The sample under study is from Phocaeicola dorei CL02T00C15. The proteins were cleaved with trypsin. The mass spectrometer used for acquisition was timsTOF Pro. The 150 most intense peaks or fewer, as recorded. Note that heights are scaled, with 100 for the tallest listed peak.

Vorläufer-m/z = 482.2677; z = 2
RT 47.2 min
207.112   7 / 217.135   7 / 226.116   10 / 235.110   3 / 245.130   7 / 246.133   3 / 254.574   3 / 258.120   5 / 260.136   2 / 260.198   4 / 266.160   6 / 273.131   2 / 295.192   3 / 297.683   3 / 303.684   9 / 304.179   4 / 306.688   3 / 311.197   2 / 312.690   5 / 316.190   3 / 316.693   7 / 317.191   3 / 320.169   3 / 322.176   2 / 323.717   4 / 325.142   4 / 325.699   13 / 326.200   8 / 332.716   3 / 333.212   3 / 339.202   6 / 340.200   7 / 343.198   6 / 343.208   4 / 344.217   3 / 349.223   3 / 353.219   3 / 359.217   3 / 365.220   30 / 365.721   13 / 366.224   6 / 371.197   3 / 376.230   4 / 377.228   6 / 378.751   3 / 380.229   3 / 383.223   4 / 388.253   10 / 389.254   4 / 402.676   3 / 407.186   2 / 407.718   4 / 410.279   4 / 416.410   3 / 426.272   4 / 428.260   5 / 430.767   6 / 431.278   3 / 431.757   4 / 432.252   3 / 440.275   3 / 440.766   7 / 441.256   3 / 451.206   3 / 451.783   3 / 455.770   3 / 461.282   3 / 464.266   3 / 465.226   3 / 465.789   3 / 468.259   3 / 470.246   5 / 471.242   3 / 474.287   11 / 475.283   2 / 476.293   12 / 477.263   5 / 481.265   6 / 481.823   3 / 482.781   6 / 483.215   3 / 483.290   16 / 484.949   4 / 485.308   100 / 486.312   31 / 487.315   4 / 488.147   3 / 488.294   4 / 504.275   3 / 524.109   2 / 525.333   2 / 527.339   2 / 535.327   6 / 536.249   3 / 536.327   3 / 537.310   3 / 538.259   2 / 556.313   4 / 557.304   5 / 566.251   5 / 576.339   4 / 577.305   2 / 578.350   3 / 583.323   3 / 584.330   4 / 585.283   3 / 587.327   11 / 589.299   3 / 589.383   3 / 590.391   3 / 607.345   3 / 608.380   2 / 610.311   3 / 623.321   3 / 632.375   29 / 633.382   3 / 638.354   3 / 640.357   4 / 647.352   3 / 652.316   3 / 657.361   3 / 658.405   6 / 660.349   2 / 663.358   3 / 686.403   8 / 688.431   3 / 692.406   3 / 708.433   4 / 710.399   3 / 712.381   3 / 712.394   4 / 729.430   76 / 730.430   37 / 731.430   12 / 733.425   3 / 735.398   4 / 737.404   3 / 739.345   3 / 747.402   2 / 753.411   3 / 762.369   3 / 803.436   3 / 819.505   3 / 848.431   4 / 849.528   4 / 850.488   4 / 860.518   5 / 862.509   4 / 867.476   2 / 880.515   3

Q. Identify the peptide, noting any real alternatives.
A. SFPFPQLK
Estimated probability: 99%

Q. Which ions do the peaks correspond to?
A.
207.11: a2
217.14: FP-CO internal
235.11: b2
245.13: FP internal
246.13: FP internal iso1
260.20: y2
316.69: y5²⁺
317.19: y5²⁺ iso1
339.20: PQL internal
365.22: y6²⁺
365.72: y6²⁺ iso1
366.22: y6²⁺ iso2
388.25: y3
389.25: y3 iso1
485.31: y4
486.31: y4 iso1
487.32: y4 iso2
583.32: PFPQL internal
632.38: y5
633.38: y5 iso1
712.39: y6-NH3
729.43: y6
730.43: y6 iso1
731.43: y6 iso2

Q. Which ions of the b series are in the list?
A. b2.

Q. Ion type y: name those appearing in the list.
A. y2, y3, y4, y5 and y6.

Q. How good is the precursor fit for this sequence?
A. Theory gives m/z 482.2686; the error is then -1.8 ppm.